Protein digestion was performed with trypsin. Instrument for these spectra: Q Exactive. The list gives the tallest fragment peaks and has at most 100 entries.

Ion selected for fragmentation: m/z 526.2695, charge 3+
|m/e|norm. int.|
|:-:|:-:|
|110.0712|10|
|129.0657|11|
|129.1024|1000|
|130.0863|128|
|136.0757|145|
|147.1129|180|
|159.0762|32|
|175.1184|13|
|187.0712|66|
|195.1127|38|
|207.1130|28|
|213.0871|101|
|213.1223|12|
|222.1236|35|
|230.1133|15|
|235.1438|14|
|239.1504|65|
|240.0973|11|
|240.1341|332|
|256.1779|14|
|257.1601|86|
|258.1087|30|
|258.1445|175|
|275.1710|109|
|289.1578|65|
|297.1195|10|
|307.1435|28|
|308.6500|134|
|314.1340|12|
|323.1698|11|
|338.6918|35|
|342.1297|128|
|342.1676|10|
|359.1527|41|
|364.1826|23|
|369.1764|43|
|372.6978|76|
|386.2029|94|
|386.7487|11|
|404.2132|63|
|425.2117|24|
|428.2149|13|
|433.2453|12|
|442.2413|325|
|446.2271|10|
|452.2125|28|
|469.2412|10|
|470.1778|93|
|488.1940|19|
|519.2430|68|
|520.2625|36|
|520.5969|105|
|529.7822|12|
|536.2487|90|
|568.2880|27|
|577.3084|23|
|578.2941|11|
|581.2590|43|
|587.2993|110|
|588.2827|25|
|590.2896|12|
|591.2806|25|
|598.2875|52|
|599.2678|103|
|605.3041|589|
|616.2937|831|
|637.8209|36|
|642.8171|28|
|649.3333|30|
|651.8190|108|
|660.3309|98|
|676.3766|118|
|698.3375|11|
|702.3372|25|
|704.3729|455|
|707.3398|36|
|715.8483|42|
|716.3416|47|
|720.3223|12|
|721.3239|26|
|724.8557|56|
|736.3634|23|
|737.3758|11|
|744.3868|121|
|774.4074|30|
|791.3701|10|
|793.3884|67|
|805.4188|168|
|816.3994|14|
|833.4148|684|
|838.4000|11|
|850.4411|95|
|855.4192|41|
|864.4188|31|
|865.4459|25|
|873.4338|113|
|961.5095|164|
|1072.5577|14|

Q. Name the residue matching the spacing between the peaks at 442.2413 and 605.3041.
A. The distance between the peaks is 163.0628, which fits the residue mass of tyrosine (Y), 163.0633.

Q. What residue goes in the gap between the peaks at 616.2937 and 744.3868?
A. Gap of 128.0931 observed, consistent with residue mass 128.0950 for lysine (K).

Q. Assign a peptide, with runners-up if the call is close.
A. VRADYVEKPDEQK
Confidence: 0.99

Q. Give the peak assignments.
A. 129.1024 is y1-H2O; 616.2937 is y5; 833.4148 is b7; 605.3041 is b5; 704.3729 is b6; 442.2413 is b4; 147.1129 is y1; 258.1445 is y2-NH3; 805.4188 is a7; 961.5095 is b8; 136.0757 is Y immonium; 308.6500 is y5++; 342.1297 is int(PDE); 130.0863 is y1-NH3; 744.3868 is y6; 676.3766 is a6; 873.4338 is y7; 587.2993 is b10++; 275.1710 is y2; 651.8190 is b11++; 520.5969 is p-NH3+++; 599.2678 is y5-NH3; 213.0871 is int(PD); 386.2029 is y3-H2O; 257.1601 is y2-H2O; 372.6978 is y6++; 519.2430 is y4; 187.0712 is int(AD); 239.1504 is b2-NH3; 404.2132 is y3; 598.2875 is y5-H2O; 715.8483 is b12++; 855.4192 is y7-H2O; 707.3398 is b12-NH3++; 520.2625 is p-H2O+++; 159.0762 is int(AD-CO); 258.1087 is int(EQ); 642.8171 is b11-H2O++; 568.2880 is y9++; 588.2827 is b5-NH3; 425.2117 is b4-NH3; 577.3084 is a5; 364.1826 is y6-NH3++; 230.1133 is int(EQ-CO); 256.1779 is b2; 428.2149 is y7-H2O++; 529.7822 is b9++; 578.2941 is b10-H2O++; 240.0973 is int(EQ-H2O)

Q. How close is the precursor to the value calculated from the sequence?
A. Calc. m/z 526.2704, error -1.7 ppm.

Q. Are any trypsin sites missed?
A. 1: after R2.

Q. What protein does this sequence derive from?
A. Peptidase S41 (ctpA, A0A9W6LQM3, Methylocystis echinoides), residues 55 to 67; the same sequence is also encoded elsewhere (other genes: 2).